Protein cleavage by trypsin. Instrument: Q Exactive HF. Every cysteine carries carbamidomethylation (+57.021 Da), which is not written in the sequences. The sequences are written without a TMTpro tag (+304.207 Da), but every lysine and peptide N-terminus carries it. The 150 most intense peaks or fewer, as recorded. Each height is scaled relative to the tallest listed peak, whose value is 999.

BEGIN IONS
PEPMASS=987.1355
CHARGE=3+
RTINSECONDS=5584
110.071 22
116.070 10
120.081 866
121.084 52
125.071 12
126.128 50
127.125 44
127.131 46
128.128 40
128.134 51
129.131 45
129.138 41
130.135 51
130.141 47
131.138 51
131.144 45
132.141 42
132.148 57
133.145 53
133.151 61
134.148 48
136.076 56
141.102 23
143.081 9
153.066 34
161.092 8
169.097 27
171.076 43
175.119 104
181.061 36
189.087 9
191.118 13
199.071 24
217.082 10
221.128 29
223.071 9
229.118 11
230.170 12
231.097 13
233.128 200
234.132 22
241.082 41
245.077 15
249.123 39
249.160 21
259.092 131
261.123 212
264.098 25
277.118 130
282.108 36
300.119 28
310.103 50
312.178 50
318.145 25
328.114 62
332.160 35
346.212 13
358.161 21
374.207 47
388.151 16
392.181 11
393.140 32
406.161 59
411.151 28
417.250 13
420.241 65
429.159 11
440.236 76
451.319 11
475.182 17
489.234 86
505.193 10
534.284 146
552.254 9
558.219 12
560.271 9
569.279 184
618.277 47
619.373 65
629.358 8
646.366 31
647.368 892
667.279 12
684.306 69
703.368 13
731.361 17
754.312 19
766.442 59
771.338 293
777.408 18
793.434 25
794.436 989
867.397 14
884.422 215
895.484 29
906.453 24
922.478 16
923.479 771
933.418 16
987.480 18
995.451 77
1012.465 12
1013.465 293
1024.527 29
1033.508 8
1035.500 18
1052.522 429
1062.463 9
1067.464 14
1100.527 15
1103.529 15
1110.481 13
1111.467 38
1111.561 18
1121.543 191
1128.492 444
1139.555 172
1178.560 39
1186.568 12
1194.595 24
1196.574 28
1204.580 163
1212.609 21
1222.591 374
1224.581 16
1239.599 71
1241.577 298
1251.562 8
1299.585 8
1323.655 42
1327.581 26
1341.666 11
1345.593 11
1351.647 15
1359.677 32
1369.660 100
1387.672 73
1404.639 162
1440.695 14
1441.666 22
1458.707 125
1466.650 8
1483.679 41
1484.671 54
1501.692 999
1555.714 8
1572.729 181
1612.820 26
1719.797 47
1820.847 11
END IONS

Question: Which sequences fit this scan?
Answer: DNLFEESTFAPYIDELSDEQHR - 0.99

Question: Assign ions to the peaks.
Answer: immonium H 110.071, immonium F 120.081, immonium F+i 121.084, tag reporter 126.128, tag reporter 127.125, tag reporter 127.131, tag reporter 128.128, tag reporter 128.134, tag reporter 129.131, tag reporter 129.138, tag reporter 130.135, tag reporter 130.141, tag reporter 131.138, tag reporter 131.144, tag reporter 132.141, tag reporter 132.148, tag reporter 133.145, tag reporter 133.151, tag reporter 134.148, immonium Y 136.076, int(AP-28) 141.102, int(ST-28) 161.092, int(AP) 169.097, int(ST-18) 171.076, y1 175.119, int(ST) 189.087, int(ES-18) 199.071, int(ES) 217.082, int(TF-28) 221.128, int(ID) 229.118, int(EE-28) 231.097, int(PY-28) 233.128, int(PY-28)+i 234.132, int(EE-18) 241.082, int(DE) 245.077, int(TF) 249.123, int(EE) 259.092, int(PY) 261.123, int(FE) 277.118, y2 312.178, int(APY) 332.160, int(IDE) 358.161, int(PYI) 374.207, int(FEE-18) 388.151, int(YID) 392.181, int(FEE) 406.161, b1 420.241, y3 440.236, int(PYID) 489.234, b2 534.284, y4-17 552.254, y4 569.279, int(PYIDE) 618.277, a3 619.373, b3-18 629.358, b3 647.368, y5-17 667.279, y5 684.306, int(PYIDEL) 731.361, y6-17 754.312, a4 766.442, y6 771.338, b4-17 777.408, b4 794.436, y7-17 867.397, y7 884.422, a5 895.484, b5-17 906.453, b5 923.479, y8-18 995.451, y8 1013.465, a6 1024.527, b6-17 1035.500, b6 1052.522, y9-18 1110.481, y9-17 1111.467, a7 1111.561, b7-18 1121.543, y9 1128.492, b7 1139.555, b8-18 1222.591, y10 1241.577, a9 1359.677, b9-18 1369.660, b9 1387.672, y11 1404.639, b10-18 1440.695, b10 1458.707, y12-18 1483.679, y12-17 1484.671, y12 1501.692, y13-17 1555.714, y13 1572.729, y14 1719.797, y15 1820.847